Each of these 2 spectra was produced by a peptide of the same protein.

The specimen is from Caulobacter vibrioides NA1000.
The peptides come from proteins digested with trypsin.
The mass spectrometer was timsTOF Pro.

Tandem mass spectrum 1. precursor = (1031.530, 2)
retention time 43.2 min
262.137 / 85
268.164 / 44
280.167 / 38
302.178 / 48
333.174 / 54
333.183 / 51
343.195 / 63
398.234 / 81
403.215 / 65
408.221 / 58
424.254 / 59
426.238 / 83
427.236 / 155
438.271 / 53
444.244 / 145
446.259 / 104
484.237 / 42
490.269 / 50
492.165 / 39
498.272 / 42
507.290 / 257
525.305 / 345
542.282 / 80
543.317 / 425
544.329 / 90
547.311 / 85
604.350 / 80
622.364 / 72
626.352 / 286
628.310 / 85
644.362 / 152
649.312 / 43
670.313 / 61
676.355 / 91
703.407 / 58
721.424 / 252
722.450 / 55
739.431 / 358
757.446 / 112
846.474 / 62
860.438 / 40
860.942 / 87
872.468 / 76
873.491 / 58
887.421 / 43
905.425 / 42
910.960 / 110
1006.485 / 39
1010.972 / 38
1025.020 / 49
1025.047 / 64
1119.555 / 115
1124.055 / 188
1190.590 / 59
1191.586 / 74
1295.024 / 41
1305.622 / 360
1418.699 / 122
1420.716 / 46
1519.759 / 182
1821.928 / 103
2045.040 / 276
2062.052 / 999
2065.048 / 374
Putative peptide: GALTTVTIDANDTLETLADK [99%]
Annotation:
262.14: y2
333.17: y3
343.20: b4
426.24: b5-H2O
444.24: b5
446.26: y4
525.31: b6-H2O
543.32: b6
547.31: y5
626.35: b7-H2O
644.36: b7
676.36: y6
739.43: b8-H2O
757.45: b8
860.44: y16^2
872.47: b9
910.96: y17^2
1119.56: y10
1190.59: y11
1191.59: y11 isotope
1305.62: y12
1418.70: y13
1519.76: y14
2062.05: prec

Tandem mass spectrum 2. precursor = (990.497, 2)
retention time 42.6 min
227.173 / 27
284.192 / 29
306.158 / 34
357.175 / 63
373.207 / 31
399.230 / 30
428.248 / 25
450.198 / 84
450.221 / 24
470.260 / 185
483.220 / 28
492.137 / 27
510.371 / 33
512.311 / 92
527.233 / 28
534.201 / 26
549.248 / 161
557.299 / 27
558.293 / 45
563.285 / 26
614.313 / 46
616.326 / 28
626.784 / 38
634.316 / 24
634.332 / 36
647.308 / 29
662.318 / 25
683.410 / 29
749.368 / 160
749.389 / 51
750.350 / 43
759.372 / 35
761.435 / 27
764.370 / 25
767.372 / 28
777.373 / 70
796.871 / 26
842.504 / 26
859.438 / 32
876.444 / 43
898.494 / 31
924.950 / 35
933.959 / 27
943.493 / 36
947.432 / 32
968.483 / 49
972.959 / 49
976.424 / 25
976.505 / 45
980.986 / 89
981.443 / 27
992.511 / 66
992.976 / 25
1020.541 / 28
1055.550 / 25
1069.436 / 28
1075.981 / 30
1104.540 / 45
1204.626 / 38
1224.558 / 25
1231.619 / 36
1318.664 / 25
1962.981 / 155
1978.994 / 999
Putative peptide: GLGEISGYVQNLSLDQMR [99%]
Annotation:
306.16: y2
357.18: b4
428.25: NLSL internal
470.26: b5
549.25: y4
557.30: b6
614.31: b7
662.32: y5
749.37: y6
759.37: b8-H2O
777.37: b8
876.44: b9
976.51: y8
1104.54: y9
1231.62: b12
1318.66: b13

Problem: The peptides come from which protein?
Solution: Regulatory protein FlaEY (flaEY, P15345).

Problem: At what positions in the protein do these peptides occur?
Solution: GLGEISGYVQNLSLDQMR (121-138), GALTTVTIDANDTLETLADK (780-799).

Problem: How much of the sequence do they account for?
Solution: 4% (38 of 954 residues).